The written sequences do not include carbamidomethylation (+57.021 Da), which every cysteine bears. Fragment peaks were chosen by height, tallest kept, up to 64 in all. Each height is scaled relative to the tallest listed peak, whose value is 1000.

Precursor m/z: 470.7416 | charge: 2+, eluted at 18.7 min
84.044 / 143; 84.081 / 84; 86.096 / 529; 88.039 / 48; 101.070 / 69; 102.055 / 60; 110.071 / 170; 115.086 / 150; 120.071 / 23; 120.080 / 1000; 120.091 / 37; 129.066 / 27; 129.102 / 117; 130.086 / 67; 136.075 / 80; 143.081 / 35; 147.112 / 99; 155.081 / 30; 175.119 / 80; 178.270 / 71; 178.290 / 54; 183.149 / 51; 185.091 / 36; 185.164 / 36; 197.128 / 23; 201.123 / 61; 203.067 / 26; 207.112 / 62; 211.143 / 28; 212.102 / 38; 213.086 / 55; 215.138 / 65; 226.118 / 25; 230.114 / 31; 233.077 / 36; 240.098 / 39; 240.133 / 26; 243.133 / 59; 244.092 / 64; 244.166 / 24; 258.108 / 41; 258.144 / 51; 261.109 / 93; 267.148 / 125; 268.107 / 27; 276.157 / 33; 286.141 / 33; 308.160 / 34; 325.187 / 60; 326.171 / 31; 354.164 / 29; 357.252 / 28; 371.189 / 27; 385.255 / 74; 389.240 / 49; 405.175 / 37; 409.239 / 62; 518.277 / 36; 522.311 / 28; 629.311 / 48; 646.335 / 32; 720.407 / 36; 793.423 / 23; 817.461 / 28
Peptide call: FFQELEK - 90%
Modifications: none; Matched intensity: 59%; Bonds covered: 6 of 6; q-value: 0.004; Species: Homo sapiens; Measured neutral mass: 939.469 Da
What each peak is: 84.044 Imm-E-H2O, 84.081 Imm-K-NH3, 86.096 Imm-L/I, 101.070 Imm-Q, 102.055 Imm-E, 120.080 Imm-F, 129.102 y1-H2O, 130.086 y1-NH3, 147.112 y1, 215.138 int EL-CO, 230.114 int QE-CO, 240.098 int QE-H2O, 243.133 int EL, 258.108 int QE, 258.144 y2-H2O, 267.148 a2, 276.157 y2, 371.189 int QEL, 389.240 y3, 405.175 int FQE, 518.277 y4, 629.311 y5-NH3, 646.335 y5, 793.423 y6

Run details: Organism(s): Homo sapiens. Conditioned media from leader and follower cultures; label-free LC-MS/MS proteomics on Orbitrap Fusion Lumos, searched against human UniProtKB/Swiss-Prot. Digest: trypsin. These are HCD spectra acquired on Thermo Orbitrap Fusion Lumos Tribrid.